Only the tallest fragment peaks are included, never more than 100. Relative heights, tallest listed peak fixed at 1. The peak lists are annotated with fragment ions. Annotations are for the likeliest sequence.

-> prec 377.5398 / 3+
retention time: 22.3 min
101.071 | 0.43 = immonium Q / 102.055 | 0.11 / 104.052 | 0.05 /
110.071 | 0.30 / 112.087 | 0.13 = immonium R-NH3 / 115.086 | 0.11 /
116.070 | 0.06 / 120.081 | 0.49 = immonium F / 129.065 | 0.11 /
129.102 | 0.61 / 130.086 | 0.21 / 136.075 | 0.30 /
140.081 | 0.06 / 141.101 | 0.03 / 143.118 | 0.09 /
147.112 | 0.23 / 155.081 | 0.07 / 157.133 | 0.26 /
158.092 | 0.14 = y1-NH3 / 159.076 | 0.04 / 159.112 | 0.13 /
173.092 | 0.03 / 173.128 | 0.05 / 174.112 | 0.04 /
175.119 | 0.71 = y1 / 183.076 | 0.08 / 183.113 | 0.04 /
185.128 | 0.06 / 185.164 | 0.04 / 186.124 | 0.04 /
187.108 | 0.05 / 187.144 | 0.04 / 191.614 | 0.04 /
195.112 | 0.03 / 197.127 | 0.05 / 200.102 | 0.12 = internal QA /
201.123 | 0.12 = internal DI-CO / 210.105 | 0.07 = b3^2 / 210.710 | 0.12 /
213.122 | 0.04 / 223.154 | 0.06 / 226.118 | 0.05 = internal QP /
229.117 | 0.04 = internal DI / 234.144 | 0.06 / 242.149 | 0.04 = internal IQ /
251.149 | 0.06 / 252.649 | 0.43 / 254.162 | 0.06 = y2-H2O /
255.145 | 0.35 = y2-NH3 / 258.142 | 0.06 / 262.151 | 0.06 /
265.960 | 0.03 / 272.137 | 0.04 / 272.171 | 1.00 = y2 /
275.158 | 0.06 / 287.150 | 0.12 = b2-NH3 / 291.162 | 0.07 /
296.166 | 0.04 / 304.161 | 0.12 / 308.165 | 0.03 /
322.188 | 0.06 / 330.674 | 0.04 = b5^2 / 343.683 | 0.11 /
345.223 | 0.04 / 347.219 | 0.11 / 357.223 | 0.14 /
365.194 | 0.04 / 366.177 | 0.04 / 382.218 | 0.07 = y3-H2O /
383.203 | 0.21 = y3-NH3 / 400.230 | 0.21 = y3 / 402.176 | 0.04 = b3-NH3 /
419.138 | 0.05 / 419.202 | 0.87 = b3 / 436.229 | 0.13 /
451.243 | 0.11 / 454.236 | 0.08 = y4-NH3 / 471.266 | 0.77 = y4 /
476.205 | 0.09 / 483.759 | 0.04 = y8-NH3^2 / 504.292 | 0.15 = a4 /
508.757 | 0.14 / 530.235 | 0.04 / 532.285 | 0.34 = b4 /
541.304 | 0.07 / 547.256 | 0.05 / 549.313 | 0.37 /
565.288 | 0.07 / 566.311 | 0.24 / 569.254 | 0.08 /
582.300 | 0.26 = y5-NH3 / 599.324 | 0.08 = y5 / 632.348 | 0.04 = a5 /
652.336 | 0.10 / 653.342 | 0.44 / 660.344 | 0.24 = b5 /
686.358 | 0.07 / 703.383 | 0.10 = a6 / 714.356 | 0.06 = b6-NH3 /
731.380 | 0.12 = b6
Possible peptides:
1) FRDIQAQPR | 99%
Chemical formula: C49H79N17O14
Precursor mass error: -1.5 ppm
Bond coverage: 6 of 8
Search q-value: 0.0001
Measured neutral mass: 1129.598 Da
Order not fixed by the main ion series: F1-D3

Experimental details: Digested with trypsin. Source instrument: Q Exactive HF.